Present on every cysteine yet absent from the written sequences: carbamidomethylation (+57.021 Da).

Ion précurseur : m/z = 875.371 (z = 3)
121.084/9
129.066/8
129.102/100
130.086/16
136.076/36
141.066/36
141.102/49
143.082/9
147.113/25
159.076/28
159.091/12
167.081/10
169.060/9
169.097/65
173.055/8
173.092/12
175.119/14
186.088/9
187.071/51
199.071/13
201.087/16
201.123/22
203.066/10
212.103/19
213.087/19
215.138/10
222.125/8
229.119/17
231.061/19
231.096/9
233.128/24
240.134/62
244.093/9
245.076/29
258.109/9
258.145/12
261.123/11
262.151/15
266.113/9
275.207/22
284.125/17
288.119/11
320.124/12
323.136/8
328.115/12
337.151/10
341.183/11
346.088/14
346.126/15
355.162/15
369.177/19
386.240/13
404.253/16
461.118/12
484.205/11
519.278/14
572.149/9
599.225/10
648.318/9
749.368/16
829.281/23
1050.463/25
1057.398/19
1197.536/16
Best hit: ADAPAAEDDDDLDLFGDETEDEKK
Assignment confidence: 90%
Mods: none | Monoisotopic mass: 2623.0933 Da | Backbone bonds with an ion: 11 of 23 | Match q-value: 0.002
Fragment assignments: [(129.102, "y1-H2O+"), (130.086, "y1-NH3+"), (147.113, "y1+"), (159.076, "a2+"), (169.060, "b2-H2O+"), (187.071, "b2+"), (240.134, "int APA"), (258.109, "b3+"), (275.207, "y2+"), (284.125, "int DAP"), (320.124, "int FGD"), (328.115, "int DET-H2O"), (337.151, "b4-H2O+"), (346.088, "int DDD"), (346.126, "int DET"), (355.162, "b4+"), (369.177, "int PAAE"), (386.240, "y3-H2O+"), (404.253, "y3+"), (461.118, "int DDDD"), (484.205, "int PAAED"), (519.278, "y4+"), (648.318, "y5+"), (749.368, "y6+"), (1050.463, "y9+"), (1197.536, "y10+")]

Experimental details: For digestion, trypsin was used. Fragmentation mode: HCD.